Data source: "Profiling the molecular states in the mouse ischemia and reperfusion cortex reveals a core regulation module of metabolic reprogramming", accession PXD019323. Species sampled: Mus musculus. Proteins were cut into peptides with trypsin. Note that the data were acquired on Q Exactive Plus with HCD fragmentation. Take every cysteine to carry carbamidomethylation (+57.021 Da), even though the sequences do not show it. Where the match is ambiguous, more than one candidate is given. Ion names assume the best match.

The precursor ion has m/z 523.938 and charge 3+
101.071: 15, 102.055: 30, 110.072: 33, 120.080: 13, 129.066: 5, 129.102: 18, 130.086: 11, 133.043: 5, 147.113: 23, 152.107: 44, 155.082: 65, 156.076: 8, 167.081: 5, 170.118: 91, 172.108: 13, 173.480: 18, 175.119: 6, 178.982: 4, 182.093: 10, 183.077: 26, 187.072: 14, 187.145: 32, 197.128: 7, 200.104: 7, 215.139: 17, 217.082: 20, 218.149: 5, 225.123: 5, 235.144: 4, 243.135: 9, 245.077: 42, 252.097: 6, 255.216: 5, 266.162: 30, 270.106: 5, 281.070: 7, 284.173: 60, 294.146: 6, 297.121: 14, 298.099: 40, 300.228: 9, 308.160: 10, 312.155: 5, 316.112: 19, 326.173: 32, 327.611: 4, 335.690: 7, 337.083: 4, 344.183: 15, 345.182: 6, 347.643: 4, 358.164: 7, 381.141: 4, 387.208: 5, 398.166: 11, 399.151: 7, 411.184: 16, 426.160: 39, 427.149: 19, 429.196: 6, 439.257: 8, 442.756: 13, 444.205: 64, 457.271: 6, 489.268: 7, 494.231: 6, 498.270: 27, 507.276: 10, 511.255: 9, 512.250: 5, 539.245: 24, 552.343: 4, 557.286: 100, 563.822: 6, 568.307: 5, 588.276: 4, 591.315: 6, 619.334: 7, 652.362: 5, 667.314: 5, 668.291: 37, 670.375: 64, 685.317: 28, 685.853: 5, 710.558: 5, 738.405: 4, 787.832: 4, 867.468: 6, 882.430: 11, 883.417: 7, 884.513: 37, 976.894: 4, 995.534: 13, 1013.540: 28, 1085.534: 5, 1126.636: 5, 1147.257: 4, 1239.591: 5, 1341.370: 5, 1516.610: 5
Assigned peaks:
m/z 147.113: y1+ +K
m/z 284.173: y2+ +H
m/z 444.205: y3+ +C
m/z 557.286: y4+ +L
m/z 670.375: y5+ +I
m/z 335.690: y5++
m/z 884.513: y6+ +K(hib)
m/z 442.756: y6++
m/z 1013.540: y7+ +E
m/z 507.276: y7++
m/z 1126.636: y8+ +I
m/z 563.822: y8++
m/z 685.853: y10++ +DE
m/z 200.104: b2+ +QA
m/z 129.102: y1-H2O+
m/z 130.086: y1-NH3+
m/z 266.162: y2-H2O+
m/z 867.468: y6-NH3+
m/z 995.534: y7-H2O+
m/z 498.270: y7-H2O++
m/z 619.334: y9-H2O++
m/z 182.093: b2-H2O+
m/z 183.077: b2-NH3+
m/z 297.121: b3-H2O+
m/z 298.099: b3-NH3+
m/z 426.160: b4-H2O+
m/z 427.149: b4-NH3+
m/z 539.245: b5-H2O+
m/z 668.291: b6-H2O+
m/z 882.430: b7-H2O+
m/z 883.417: b7-NH3+
m/z 101.071: a1+
m/z 172.108: a2+
m/z 187.072: int. AD
m/z 215.139: int. EI-CO
m/z 217.082: int. DE-CO
m/z 225.123: int. EI-H2O
m/z 243.135: int. EI
m/z 245.077: int. DE
m/z 316.112: int. ADE
m/z 326.173: int. EK(hib)-H2O
m/z 344.183: int. EK(hib)
m/z 358.164: int. DEI
m/z 387.208: int. ILC
m/z 411.184: int. LCH
m/z 429.196: int. ADEI
m/z 439.257: int. IEK(hib)-H2O
m/z 457.271: int. IEK(hib)
m/z 102.055: Imm-E
m/z 110.072: Imm-H
m/z 133.043: Imm-C(cam)
Proposed peptides:
1. QADEIEK(hib)ILCHK [90%]
Modified residues: hydroxyisobutyrylation on K7
Monoisotopic mass: 1568.7868 Da
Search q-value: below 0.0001
Protein match: Actin-related protein 2/3 complex subunit 4 (Arpc4, P59999)
Location: 78-89
Organism: Mus musculus
Measured neutral mass: 1568.792 Da
Stretches of unproven order: Q1-A2, D3-E4